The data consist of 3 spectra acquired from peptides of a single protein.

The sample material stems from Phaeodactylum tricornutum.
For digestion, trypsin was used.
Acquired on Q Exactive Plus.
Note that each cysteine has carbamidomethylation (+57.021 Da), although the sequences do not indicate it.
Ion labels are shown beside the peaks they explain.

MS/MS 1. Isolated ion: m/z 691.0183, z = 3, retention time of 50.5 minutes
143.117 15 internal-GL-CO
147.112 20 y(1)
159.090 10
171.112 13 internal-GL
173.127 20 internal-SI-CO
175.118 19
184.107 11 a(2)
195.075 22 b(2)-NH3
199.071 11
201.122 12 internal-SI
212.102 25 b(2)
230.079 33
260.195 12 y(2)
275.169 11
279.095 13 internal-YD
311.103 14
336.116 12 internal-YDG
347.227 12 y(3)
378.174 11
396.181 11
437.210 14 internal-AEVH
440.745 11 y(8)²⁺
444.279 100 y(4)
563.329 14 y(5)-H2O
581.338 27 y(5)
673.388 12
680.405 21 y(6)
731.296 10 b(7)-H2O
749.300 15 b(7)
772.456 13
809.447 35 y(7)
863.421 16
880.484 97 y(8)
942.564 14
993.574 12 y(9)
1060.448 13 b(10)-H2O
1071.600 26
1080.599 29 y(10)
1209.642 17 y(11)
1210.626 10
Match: NPTTYDGLESIAEVHPSIK, firm, 99%

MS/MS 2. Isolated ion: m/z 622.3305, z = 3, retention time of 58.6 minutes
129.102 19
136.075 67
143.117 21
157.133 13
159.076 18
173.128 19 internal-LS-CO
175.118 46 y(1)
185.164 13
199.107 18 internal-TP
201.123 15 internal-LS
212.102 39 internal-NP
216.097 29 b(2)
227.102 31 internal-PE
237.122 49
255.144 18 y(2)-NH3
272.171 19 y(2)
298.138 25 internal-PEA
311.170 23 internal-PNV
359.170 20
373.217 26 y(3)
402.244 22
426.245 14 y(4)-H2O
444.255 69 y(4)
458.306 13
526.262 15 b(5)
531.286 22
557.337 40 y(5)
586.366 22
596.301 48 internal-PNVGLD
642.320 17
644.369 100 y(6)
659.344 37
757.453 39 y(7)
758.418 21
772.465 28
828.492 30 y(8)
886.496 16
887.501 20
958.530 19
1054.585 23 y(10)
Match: TNPNVGLDPEALSLATPR, firm, 99%

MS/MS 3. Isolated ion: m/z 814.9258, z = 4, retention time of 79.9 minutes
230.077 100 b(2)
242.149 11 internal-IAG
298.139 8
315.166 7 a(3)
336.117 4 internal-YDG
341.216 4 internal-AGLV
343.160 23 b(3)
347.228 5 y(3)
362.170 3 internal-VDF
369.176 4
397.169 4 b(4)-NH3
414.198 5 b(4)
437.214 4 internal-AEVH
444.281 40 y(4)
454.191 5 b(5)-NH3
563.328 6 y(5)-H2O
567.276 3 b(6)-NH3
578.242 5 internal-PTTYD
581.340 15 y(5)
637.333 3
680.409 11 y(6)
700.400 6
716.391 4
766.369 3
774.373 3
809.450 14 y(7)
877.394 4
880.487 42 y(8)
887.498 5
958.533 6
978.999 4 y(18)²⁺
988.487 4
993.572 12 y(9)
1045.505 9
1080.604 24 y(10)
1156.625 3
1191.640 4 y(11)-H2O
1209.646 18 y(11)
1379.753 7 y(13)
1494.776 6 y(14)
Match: DNIAGLVDFLKNPTTYDGLESIAEVHPSIK, firm, 99%

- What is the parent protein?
  Photosystem II extrinsic protein V (psbV, A0T0C6).

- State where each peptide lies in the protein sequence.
  TNPNVGLDPEALSLATPR (74-91), DNIAGLVDFLKNPTTYDGLESIAEVHPSIK (93-122), NPTTYDGLESIAEVHPSIK (104-122).

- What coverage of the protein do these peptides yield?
  48 out of 163 residues (29%).